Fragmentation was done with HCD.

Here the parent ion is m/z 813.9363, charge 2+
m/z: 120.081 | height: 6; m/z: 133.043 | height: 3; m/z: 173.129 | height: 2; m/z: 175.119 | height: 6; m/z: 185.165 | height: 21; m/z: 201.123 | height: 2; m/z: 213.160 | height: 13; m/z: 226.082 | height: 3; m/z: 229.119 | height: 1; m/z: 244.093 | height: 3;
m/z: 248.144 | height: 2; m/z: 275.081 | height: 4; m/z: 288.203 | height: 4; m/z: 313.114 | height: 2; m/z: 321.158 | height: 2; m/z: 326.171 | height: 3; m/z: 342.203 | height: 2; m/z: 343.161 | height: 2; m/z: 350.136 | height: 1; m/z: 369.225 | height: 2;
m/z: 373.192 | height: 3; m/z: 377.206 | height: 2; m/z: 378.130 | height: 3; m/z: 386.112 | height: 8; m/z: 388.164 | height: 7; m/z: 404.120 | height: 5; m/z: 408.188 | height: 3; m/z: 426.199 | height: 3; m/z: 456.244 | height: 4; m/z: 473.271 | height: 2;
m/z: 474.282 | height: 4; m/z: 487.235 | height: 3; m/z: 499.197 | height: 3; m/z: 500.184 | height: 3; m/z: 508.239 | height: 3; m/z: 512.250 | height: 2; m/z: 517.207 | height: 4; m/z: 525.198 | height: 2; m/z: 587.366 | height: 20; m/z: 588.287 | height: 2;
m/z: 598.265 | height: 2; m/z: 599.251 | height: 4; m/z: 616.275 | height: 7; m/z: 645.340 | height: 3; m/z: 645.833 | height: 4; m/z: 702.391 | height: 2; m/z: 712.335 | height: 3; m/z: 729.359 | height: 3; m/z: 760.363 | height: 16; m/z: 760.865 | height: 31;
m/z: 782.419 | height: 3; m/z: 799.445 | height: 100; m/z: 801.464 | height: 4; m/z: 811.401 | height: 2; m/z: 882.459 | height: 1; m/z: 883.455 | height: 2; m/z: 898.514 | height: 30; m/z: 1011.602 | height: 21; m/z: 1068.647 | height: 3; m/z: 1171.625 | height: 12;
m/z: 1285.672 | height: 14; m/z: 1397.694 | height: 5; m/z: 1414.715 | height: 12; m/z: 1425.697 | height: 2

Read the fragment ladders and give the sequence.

The precursor, m/z 813.9363 with charge state 2+, has neutral mass 1625.858 Da.

y series, C-terminal residue first, counted from water plus a proton (19.018):
y1 175.119: +156.101 = R
y2 288.203: +113.084 = L/I
y3 474.282: +186.079 = W
y4 587.366: +113.084 = L/I
y5 702.391: +115.025 = D
y6 799.445: +97.054 = P
y7 898.514: +99.069 = V
y8 1011.602: +113.088 = L/I
y9 1171.625: +160.023 = C(+57.02)
y10 1285.672: +114.047 = N
y11 1414.715: +129.043 = E
MH+ - last y ion: 212.15 = perhaps L/I + V (order unknown)

The b ions, taken from the N-terminus, build up from a proton (1.007):
b2 213.160: +212.153 = perhaps L/I + V (order unknown)
b3 342.203: +129.043 = E
b4 456.244: +114.041 = N
b5 616.275: +160.031 = C(+57.02)
b6 729.359: +113.084 = L/I

The steps fix [gap 212.153]ENC[Carbamidomethyl]LVPDLWLR, where a mass stands for residues that they leave open. Any L could be I.

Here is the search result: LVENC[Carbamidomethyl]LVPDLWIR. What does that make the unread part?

The gap of 212.153 is LV, calculated 212.152.
Whole peptide: calculated 1625.860 Da, measured 1625.858.

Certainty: very high, 99%
Labelled peaks: 799.445 y6, 898.514 y7, 185.165 a2, 1011.602 y8, 587.366 y4, 1285.672 y10, 213.160 b2, 1171.625 y9, 1414.715 y11, 388.164 int(NC[Carbamidomethyl]L), 616.275 b5, 175.119 y1, 1397.694 y11-NH3, 599.251 b5-NH3, 275.081 int(NC[Carbamidomethyl]), 456.244 b4, 474.282 y3, 517.207 int(ENC[Carbamidomethyl]L), 288.203 y2, 712.335 b6-NH3, 729.359 b6, 326.171 int(PDL), 133.043 immonium C(cam), 244.093 int(EN), 487.235 int(NC[Carbamidomethyl]LV), 373.192 int(C[Carbamidomethyl]LV), 782.419 y6-NH3, 226.082 int(EN-H2O), 201.123 int(VE-CO), 598.265 b5-H2O, 342.203 b3, 343.161 int(VEN), 702.391 y5, 512.250 int(PDLW), 811.401 b7-NH3, 229.119 int(VE)